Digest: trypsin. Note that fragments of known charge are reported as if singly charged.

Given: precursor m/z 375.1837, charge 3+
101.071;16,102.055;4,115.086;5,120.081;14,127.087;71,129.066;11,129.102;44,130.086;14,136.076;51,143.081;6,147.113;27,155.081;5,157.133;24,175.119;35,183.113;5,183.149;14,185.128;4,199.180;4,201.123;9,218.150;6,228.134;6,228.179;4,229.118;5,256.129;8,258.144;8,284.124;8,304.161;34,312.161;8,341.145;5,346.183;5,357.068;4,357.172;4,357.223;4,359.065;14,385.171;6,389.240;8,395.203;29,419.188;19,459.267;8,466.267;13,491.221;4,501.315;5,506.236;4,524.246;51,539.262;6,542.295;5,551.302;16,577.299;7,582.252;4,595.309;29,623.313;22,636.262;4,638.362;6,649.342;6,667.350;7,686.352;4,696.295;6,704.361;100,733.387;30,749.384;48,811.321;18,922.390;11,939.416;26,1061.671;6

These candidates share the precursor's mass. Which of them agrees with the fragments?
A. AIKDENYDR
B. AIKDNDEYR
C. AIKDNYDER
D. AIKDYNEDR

C. Compare the matched b and y ions: 6 for A, 7 for B, 9 for C and 6 for D.

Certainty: firm
What each peak is: 175.119 (y1), 304.161 (y2), 419.188 (y3), 582.252 (y4), 696.295 (y5), 811.321 (y6), 939.416 (y7), 185.128 (b2), 542.295 (b5), 922.390 (y7-NH3), 157.133 (a2), 102.055 (imm. E), 136.076 (imm. Y)